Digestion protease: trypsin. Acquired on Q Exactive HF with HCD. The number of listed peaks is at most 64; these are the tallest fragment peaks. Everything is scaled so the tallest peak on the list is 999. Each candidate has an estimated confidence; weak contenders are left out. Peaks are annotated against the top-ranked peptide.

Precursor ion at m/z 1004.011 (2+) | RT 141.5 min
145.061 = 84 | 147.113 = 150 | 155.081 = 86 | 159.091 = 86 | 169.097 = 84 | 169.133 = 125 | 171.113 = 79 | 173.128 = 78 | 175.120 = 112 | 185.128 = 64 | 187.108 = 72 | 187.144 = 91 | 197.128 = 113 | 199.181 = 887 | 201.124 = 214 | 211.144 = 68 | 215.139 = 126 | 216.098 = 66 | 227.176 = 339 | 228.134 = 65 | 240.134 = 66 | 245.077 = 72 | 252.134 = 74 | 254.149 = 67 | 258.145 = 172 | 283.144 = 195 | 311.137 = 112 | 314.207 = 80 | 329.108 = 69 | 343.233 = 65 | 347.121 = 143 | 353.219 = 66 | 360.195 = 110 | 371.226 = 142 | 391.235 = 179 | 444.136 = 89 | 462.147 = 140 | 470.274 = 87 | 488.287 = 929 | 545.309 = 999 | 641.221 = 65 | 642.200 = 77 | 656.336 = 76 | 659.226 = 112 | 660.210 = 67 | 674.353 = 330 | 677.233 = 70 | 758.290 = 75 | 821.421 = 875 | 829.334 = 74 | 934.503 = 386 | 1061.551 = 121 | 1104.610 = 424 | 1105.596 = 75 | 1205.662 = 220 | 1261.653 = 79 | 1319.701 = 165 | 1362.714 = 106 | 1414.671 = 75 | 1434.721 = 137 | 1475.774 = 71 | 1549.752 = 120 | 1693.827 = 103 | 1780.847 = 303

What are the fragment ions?
147.113 -> y1; 391.235 -> y3; 488.287 -> y4; 545.309 -> y5; 674.353 -> y6; 821.421 -> y7; 934.503 -> y8; 1104.610 -> y10; 1205.662 -> y11; 1319.701 -> y12; 1434.721 -> y13; 1549.752 -> y14; 1780.847 -> y17; 227.176 -> b2; 314.207 -> b3; 371.226 -> b4; 470.274 -> y4-H2O; 656.336 -> y6-H2O; 353.219 -> b4-H2O; 199.181 -> a2; 343.233 -> a4; 145.061 -> int SG; 155.081 -> int GP; 171.113 -> int VA; 173.128 -> int IS-CO; 185.128 -> int AI; 201.124 -> int IS; 216.098 -> int NT; 240.134 -> int ISG-H2O; 252.134 -> int GPP; 258.145 -> int ISG; 347.121 -> int SGSD

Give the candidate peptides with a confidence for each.
  IISGSDDNTVAIFEGPPFK	99%

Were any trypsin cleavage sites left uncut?
Zero missed sites.

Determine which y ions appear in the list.
y1, y3, y4, y5, y6, y7, y8, y10, y11, y12, y13, y14 and y17.